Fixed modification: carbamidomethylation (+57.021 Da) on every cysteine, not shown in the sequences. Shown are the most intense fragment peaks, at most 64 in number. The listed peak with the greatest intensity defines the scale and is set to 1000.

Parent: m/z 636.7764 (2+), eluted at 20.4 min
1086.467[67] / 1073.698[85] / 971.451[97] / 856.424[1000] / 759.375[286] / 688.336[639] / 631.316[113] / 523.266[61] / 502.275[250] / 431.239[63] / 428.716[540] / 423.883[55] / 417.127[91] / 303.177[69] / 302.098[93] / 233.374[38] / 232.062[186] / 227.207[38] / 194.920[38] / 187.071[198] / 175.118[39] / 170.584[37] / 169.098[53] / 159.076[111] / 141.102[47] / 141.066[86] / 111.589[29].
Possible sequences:
#1 GEDDPAGEAQAGR, 99%
Calculated monoisotopic mass: 1271.5378 Da
Backbone bonds with an ion: 10 of 12
Source protein: RCC1 domain-containing protein 1 (RCCD1, A6NED2)
Species: Homo sapiens
Precursor neutral mass: 1271.538 Da
Identified fragments: 856.424 y9+, 688.336 y7+, 428.716 y9++, 759.375 y8+, 502.275 y5+, 187.071 b2+, 631.316 y6+, 159.076 a2+, 971.451 y10+, 302.098 b3+, 417.127 b4+, 303.177 y3+, 1086.467 y11+, 431.239 y4+, 169.098 int(PA), 141.102 int(PA-CO), 175.118 y1+

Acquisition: The sample was prepared from Homo sapiens. The experiment used HCD for fragmentation.